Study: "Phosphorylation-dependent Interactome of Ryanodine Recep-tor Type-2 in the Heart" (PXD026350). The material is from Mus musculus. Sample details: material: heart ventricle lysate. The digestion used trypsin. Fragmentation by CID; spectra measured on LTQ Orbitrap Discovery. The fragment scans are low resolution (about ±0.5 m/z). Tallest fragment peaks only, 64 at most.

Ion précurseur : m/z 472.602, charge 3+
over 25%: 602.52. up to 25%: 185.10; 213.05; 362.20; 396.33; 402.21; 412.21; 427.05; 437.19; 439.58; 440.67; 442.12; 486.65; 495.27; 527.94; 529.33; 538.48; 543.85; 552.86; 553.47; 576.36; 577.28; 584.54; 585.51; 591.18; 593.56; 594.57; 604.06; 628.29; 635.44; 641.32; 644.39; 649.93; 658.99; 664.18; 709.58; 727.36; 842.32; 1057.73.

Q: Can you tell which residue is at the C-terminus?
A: Lysine (K)

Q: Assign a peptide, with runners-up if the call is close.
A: VLVDREKVDSQK (confident)

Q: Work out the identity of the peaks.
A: {"y3 +SQK": 362.20, "y5 +VD": 576.36, "y8(2+) +REK": 495.27, "y9(2+) +D": 552.86, "y10(2+) +V": 602.52, "y11(2+) +L": 658.99, "y11(3+)": 439.58, "b2 +VL": 213.05, "b9(2+)": 527.94, "y9-18(2+)": 543.85, "y10-18(2+)": 593.56, "a2": 185.10, "y5+i": 577.28}

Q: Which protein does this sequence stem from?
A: Leucine-rich PPR motif-containing protein, mitochondrial (Lrpprc, Q6PB66), residues 643 to 654.

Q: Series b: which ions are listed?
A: b2 and b9.